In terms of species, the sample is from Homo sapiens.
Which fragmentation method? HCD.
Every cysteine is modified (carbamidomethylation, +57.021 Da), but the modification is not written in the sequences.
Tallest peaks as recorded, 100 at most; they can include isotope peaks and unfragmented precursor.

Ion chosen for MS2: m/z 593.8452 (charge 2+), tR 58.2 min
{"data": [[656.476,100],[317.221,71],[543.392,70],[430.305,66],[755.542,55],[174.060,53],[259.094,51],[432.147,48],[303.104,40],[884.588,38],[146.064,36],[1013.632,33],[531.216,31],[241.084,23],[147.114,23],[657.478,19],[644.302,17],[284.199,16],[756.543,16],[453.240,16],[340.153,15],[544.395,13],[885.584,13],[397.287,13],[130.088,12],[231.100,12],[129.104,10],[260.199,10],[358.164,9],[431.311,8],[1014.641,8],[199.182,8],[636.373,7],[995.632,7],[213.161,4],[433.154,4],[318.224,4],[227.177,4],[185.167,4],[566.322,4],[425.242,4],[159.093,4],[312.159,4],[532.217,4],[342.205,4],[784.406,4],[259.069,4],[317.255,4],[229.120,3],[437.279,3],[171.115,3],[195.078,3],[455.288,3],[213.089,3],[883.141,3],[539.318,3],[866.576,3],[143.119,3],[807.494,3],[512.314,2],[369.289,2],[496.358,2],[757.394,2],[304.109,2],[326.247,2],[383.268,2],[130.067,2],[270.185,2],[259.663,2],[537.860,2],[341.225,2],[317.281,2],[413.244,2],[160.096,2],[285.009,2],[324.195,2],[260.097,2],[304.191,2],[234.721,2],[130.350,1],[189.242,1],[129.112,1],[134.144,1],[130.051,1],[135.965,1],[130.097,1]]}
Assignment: [Acetyl]-MEEVLLLGLK
Match confidence: 99%
Next best: none close
Mods: acetylation on the N-terminus
Molecular formula: C54H95N11O16S
Error: +6.7 ppm
Matched intensity: 90%
Bond coverage: 9 of 9
Measured neutral mass: 1185.676 Da
Fragment assignments:
y1: 147.11
y2: 260.20
y3: 317.22
y4: 430.31
y5: 543.39
y6: 656.48
y7: 755.54
y8: 884.59
y9: 1013.63
b1: 174.06
b2: 303.10
b3: 432.15
b4: 531.22
b5: 644.30
y1-H2O: 129.10
y1-NH3: 130.09
y8-H2O: 866.58
a1: 146.06
internal LG-CO: 143.12
internal LG: 171.12
internal VL-CO: 185.17
internal LL-CO: 199.18
internal VL: 213.16
internal LL: 227.18
internal EV: 229.12
internal EE-CO: 231.10
internal EE-H2O: 241.08
internal EE: 259.09
internal LLG: 284.20
internal EVL-H2O: 324.20
internal VLL: 326.25
internal EEV-H2O: 340.15
internal EVL: 342.21
internal EEV: 358.16
internal LLLG: 397.29
internal EVLL: 455.29
internal EE isotope: 260.10
b2 isotope: 304.11
y3 isotope: 318.22
y4 isotope: 431.31
b3 isotope: 433.15
b4 isotope: 532.22
y5 isotope: 544.40
y6 isotope: 657.48
y7 isotope: 756.54
y8 isotope: 885.58
y9 isotope: 1014.64